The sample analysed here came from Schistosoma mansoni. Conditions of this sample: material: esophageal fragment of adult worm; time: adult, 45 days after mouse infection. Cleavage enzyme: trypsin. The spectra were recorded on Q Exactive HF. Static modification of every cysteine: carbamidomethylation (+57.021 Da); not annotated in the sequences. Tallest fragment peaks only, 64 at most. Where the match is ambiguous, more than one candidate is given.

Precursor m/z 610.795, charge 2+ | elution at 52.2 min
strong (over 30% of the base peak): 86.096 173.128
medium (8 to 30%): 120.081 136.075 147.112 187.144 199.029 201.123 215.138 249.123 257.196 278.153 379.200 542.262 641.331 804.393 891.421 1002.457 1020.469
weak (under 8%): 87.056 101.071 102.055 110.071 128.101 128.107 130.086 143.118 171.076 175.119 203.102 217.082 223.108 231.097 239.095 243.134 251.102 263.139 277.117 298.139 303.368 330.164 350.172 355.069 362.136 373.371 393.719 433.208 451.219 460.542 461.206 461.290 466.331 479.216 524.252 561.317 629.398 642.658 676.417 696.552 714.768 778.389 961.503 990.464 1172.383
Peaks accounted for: {"a2": 173.128, "immonium L/I": 86.096, "y8": 1020.469, "b2": 201.123, "y4": 542.262, "immonium Y": 136.075, "y7": 891.421, "y3": 379.200, "y1": 147.112, "y8-H2O": 1002.457, "y2": 278.153, "y6": 804.393, "internal LE-CO": 215.138, "y5": 641.331, "immonium E": 102.055, "y1-NH3": 130.086, "internal ES": 217.082, "b3": 330.164, "internal SY": 251.102, "internal YV": 263.139, "y4-H2O": 524.252, "internal LE": 243.134, "internal SYV": 350.172, "internal SY-CO": 223.108}
ID: SLESYVYTMK
Assignment confidence: confident
PTMs: none | Chemical formula: C55H85N11O18S | Calculated monoisotopic mass: 1219.5795 Da | Order not fixed by the main ion series: S1-L2